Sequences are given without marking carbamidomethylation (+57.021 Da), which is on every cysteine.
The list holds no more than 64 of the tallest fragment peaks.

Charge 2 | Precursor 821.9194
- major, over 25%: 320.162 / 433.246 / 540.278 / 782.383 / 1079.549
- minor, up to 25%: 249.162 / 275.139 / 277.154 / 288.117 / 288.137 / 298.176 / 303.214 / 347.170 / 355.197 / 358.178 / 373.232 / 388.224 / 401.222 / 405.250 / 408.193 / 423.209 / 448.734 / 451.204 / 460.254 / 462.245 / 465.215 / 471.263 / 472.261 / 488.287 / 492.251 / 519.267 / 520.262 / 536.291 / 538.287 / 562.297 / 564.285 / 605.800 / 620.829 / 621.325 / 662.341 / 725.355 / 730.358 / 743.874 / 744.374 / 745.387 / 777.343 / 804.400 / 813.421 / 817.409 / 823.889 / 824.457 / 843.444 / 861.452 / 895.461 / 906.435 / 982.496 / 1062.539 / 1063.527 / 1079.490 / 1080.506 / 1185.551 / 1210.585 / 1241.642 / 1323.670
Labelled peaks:
y2+ +KR 303.214
y5+ +GSD 562.297
y6+ +Y 725.355
y7+ +G 782.383
y8+ +I 895.461
y9+ +S 982.496
y10+ +P 1079.549
y10++ 540.278
y11+ +M 1210.585
y11++ 605.800
y12+ +L 1323.670
y12++ 662.341
y13++ +Y 743.874
b3+ +GVY 320.162
b4+ +L 433.246
b5+ +M 564.285
b8+ +PSI 861.452
y3-NH3+ 401.222
y10-NH3+ 1062.539
b7-H2O+ 730.358
b8-H2O+ 843.444
b10-H2O+ 1063.527
a4+ 405.250
a5+ 536.291
internal YL-CO 249.162
internal YL 277.154
internal PSI 298.176
internal PSIG 355.197
internal YLM 408.193
y13++ iso1 744.374
Matches:
- GVYLMPSIGYGSDKR	0.80
- GVYIMPSIGYGSDKR	0.20

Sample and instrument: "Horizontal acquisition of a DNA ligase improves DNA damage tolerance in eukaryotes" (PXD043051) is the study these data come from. Organism: Adineta vaga. Conditions of this sample: material: whole animal soluble protein extract. Protease: trypsin. Data acquired on timsTOF Pro.